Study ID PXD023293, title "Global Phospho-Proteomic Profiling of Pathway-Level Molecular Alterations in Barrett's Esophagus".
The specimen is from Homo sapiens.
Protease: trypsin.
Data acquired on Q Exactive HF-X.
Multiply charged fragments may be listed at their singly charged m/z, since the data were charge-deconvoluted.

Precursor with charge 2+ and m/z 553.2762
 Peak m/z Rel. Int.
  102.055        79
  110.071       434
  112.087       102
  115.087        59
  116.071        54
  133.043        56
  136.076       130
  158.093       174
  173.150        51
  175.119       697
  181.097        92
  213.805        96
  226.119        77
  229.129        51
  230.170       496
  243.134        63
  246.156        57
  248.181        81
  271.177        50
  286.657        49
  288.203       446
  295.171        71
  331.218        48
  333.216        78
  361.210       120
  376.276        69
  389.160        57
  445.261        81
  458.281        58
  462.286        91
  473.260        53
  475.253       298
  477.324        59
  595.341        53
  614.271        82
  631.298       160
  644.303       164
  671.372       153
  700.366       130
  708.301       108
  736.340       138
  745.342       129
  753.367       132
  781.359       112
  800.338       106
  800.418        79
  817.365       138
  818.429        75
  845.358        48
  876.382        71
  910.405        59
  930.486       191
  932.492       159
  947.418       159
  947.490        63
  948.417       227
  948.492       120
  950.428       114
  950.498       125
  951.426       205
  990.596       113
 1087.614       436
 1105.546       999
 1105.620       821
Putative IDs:
1) (+229.16)-MNPQC(+57.02)AR | 0.95
PTMs: a TMT 6/10/11-plex tag on the N-terminus and carbamidomethylation on C5 | Theoretical neutral mass: 1104.5371 Da | Precursor mass error: +0.7 ppm | Bonds covered: 5 of 6 | Precursor neutral mass: 1104.538 Da | Order not shown by the fragments: P3-Q4
Fragment ions: y1 175.119, y2 246.156, y5 631.298, y6 745.342, b1 361.210, b2 475.253, b4 700.366, y1-17 158.093, y2-17 229.129, y3-17 389.160, y5-17 614.271, a1 333.216, precursor 1105.546, imm R-17 112.087, imm C(cam) 133.043, tag ion 230.170